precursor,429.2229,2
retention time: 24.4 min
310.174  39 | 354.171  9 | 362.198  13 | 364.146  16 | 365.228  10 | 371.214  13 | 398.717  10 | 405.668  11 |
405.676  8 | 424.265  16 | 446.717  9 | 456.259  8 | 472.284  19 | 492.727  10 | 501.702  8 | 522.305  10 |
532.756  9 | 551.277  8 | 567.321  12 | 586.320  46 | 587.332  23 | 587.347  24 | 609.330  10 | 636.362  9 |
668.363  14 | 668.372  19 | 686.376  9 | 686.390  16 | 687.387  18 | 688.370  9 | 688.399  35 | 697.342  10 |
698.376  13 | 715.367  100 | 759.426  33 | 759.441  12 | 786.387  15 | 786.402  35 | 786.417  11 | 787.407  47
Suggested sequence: AAEYIYK (prob. 0.99)
Modifications: none
Precursor mass error: -2.1 ppm
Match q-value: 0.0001
Protein match: HEAT repeat domain-containing protein (NEF87_004828, A0ABY6HYS8)
Explained peaks:
715.367: y_5
586.320: y_4
310.174: y_2
786.402: y_6
697.342: y_5-H2O

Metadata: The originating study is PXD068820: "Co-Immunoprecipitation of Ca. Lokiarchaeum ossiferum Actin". The biological source of the sample is Candidatus Lokiarchaeum ossiferum. Conditions of this sample: material: formaldehyde-crosslinked cell lysate; treatment: anti-Lokiactin antibody pull-down; extract: immunoprecipitation, on-bead digest. The proteins were cleaved with trypsin. MS instrument: timsTOF HT.